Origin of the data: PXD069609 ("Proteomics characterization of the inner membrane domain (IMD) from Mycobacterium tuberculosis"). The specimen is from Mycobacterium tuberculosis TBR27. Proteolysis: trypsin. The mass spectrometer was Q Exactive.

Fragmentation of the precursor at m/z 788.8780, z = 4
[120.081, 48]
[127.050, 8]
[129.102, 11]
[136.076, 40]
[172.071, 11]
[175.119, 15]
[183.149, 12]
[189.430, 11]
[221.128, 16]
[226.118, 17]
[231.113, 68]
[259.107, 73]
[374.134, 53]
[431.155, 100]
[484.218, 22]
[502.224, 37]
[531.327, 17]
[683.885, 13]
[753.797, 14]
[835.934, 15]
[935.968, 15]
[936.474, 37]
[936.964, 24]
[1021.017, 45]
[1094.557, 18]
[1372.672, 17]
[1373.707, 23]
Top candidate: (-17.03)-QFDGVGNYTFGLAEQAVFHEVDVDKIDR - strong, 90%
Mods: cyclisation to pyroglutamate on the N-terminus
Chemical formula: C142H206N36O46
Intensity explained: 69%
Bonds covered: 10 of 27
Precursor neutral mass: 3151.483 Da
Peaks accounted for:
* 120.081 = immonium F
* 136.076 = immonium Y
* 172.071 = int(GN)
* 175.119 = y1+
* 231.113 = a2+
* 259.107 = b2+
* 374.134 = b3+
* 431.155 = b4+
* 531.327 = y4+
* 835.934 = y14++
* 935.968 = y16++
* 1021.017 = y18++
* 1094.557 = y19++
* 1372.672 = y11+